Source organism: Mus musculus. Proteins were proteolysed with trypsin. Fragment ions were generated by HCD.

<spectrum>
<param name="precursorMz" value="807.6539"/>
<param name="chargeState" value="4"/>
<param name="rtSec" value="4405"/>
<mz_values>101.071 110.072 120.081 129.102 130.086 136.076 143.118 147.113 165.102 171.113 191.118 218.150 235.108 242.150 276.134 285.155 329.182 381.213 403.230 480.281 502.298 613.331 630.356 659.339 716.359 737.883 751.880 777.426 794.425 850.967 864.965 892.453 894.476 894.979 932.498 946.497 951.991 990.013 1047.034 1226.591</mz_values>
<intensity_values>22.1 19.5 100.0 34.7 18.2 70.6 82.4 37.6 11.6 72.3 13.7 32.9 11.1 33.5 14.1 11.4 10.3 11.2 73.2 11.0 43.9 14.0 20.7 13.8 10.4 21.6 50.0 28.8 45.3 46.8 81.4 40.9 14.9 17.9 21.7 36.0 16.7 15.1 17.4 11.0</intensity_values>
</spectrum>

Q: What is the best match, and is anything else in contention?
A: GIC(+57.02)FIRTSRPENAIIYSNNEDFQVGQAK (very high, 99%)

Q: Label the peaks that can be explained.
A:
ion	m/z
immonium Q	101.071
immonium F	120.081
y1-H2O	129.102
y1-NH3	130.086
immonium Y	136.076
a2	143.118
y1	147.113
b2	171.113
y2	218.150
int. FQ	276.134
int. QVG	285.155
y3-NH3	329.182
y4	403.230
y5	502.298
y6-NH3	613.331
y6	630.356
b11^2+	659.339
b12^2+	716.359
b13^2+	751.880
y7	777.426
b15^2+	864.965
y8	892.453
b16^2+	946.497
b17^2+	990.013
b18^2+	1047.034

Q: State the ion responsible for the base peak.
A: The peak at m/z 120.081 comes from immonium F, that is, the immonium ion of phenylalanine.